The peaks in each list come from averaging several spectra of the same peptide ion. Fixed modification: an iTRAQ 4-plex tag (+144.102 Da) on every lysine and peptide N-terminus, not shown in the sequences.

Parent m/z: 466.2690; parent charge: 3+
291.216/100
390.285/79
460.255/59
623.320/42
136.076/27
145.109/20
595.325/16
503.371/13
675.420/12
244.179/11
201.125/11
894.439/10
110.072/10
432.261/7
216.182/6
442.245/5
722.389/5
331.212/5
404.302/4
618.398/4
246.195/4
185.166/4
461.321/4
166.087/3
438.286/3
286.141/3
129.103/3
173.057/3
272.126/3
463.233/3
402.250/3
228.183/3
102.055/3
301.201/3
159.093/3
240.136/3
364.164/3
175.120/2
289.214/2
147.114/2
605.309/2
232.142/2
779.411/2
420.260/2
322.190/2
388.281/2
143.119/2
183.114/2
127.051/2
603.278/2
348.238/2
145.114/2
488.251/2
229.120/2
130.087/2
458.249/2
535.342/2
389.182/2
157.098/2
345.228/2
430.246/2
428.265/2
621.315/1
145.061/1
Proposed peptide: VSEYVGDIVK
Assignment confidence: 0.99
Modifications: only the fixed ones
Molecular formula: C58[13C]6H105N13[15N]2O19
Monoisotopic mass: 1395.7853 Da
Cleavages seen: 9 of 9
Order not fixed by the main ion series: none
Ions assigned:
- 291.216: y1
- 390.285: y2
- 503.371: y3
- 618.398: y4
- 675.420: y5
- 244.179: b1
- 331.212: b2
- 460.255: b3
- 623.320: b4
- 722.389: b5
- 779.411: b6
- 894.439: b7
- 442.245: b3-H2O
- 605.309: b4-H2O
- 216.182: a1
- 432.261: a3
- 595.325: a4
- 129.103: VG-CO internal
- 145.061: GD-CO internal
- 157.098: VG internal
- 173.057: GD internal
- 201.125: DI-CO internal
- 229.120: DI internal
- 272.126: VGD internal
- 286.141: GDI internal
- 102.055: imm(E)
- 136.076: imm(Y)
- 145.109: cleaved tag

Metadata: Sample from Plasmodium falciparum. Fragmentation was done with HCD.